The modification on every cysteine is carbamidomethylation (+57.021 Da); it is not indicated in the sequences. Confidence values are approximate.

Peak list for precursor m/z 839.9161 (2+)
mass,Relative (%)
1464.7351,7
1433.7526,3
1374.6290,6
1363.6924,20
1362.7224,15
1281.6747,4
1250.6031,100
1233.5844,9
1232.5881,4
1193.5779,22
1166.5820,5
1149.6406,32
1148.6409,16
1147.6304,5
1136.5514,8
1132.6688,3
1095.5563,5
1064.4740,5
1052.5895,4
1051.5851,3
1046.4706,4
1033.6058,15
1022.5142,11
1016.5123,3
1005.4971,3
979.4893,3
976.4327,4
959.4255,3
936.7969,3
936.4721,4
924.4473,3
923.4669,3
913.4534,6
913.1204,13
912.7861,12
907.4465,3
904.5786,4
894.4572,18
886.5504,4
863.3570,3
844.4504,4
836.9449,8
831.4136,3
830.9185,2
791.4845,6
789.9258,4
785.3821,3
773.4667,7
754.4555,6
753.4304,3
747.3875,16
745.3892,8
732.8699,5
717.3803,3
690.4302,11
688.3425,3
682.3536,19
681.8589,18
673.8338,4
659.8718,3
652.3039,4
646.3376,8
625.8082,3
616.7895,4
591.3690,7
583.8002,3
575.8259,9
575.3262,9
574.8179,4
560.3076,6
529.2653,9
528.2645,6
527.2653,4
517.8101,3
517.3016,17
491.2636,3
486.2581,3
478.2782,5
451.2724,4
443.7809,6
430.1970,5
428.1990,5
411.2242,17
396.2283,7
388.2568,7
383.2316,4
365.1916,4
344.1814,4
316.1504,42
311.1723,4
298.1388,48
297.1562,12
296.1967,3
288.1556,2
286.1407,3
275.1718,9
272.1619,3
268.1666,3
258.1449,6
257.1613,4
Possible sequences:
  DVTIGGNQFTEEIQK: 0.99
Mods: none; Molecular formula: C72H115N19O27; Theoretical neutral mass: 1677.8210 Da; Mass error: -2.0 ppm; Matched intensity: 51%; Bonds covered: 12 of 14; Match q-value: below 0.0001; Protein: Type IV pilus biogenesis protein PilM (pilM, Q1D0B0); Protein positions: 250-264
Peak annotations: 275.17 -> y2, 388.26 -> y3, 517.30 -> y4, 646.34 -> y5, 747.39 -> y6, 894.46 -> y7, 1022.51 -> y8, 1136.55 -> y9, 1193.58 -> y10, 1250.60 -> y11, 625.81 -> y11 2+, 1363.69 -> y12, 682.35 -> y12 2+, 1464.74 -> y13, 732.87 -> y13 2+, 316.15 -> b3, 486.26 -> b5, 785.38 -> b8, 257.16 -> y2-H2O, 258.14 -> y2-NH3, 1005.50 -> y8-NH3, 1232.59 -> y11-H2O, 1233.58 -> y11-NH3, 616.79 -> y11-H2O 2+, 673.83 -> y12-NH3 2+, 298.14 -> b3-H2O, 411.22 -> b4-H2O, 288.16 -> a3, 830.92 -> parent-H2O 2+, 831.41 -> parent-NH3 2+, 272.16 -> int. TIG

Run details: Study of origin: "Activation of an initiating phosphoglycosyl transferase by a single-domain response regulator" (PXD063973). Organism of origin: Myxococcus xanthus DK 1622. The sample: strain: DK1622 background; material: cells. Cleaved with trypsin. Instrument used: Orbitrap Exploris 480. Fragmentation used: HCD.